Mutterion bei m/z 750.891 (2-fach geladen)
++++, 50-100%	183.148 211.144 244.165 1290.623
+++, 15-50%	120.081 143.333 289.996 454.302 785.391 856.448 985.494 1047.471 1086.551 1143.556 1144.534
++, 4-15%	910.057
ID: PIFGTEASDEPLPK
P(correct): 90%
Modifications: none
Calculated monoisotopic mass: 1499.7508 Da
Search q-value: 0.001
Source protein: Glutamate decarboxylase (CPZ25_017700, A0A4P9CDW7)
Termini: one end was not made by the enzyme
Order not fixed by the main ion series: P1-I2, S8-E10, P13-K14
Annotated peaks: 244.165 is y2, 454.302 is y4, 785.391 is y7, 856.448 is y8, 985.494 is y9, 1086.551 is y10, 1143.556 is y11, 1290.623 is y12, 211.144 is b2, 1047.471 is b10, 1144.534 is b11, 183.148 is a2, 120.081 is imm F

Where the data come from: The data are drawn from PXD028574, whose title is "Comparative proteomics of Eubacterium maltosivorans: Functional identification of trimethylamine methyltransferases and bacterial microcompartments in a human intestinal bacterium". This sample is of Eubacterium maltosivorans origin. The sample: material: cells; medium: basal medium with 2.5 g/L peptone and 2.5 g/L yeast extract; treatment: carnitine; dose: 20 mM; time: late exponential phase. Proteolytic enzyme: trypsin. MS instrument: Orbitrap Exploris 480 | fragmentation: HCD.